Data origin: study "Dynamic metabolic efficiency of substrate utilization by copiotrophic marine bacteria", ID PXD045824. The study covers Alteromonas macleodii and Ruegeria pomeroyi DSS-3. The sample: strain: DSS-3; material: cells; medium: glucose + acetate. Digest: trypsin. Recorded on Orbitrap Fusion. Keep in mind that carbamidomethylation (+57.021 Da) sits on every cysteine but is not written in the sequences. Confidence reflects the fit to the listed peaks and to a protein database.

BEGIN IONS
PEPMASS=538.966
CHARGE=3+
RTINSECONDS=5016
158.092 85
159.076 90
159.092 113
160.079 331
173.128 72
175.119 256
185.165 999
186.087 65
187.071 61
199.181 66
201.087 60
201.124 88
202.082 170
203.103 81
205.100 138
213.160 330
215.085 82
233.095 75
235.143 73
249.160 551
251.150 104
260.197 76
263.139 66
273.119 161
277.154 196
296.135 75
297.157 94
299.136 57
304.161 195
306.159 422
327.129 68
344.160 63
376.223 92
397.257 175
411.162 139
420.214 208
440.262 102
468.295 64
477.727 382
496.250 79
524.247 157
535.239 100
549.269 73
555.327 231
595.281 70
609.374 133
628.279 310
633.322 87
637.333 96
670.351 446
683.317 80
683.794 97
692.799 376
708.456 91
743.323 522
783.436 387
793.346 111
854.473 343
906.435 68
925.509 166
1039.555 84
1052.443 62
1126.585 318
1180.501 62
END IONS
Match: LVYLSNAAIDSAHLK, 0.99
PTMs: none | Matched intensity: 37% | Backbone bonds with an ion: 12 of 14 | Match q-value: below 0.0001 | Source protein: dihydroneopterin aldolase (SPO1362, Q5LTQ1) | Measured neutral mass: 1613.876 Da
Interpreted peaks:
- y_2, 260.197
- y_3, 397.257
- y_4, 468.295
- y_5, 555.327
- y_6, 670.351
- y_7, 783.436
- y_8, 854.473
- y_9, 925.509
- y_10, 1039.555
- y_11, 1126.585
- b_2, 213.160
- b_3, 376.223
- a_2, 185.165
- int. SNA, 273.119
- int. SAH, 296.135
- int. DSAH, 411.162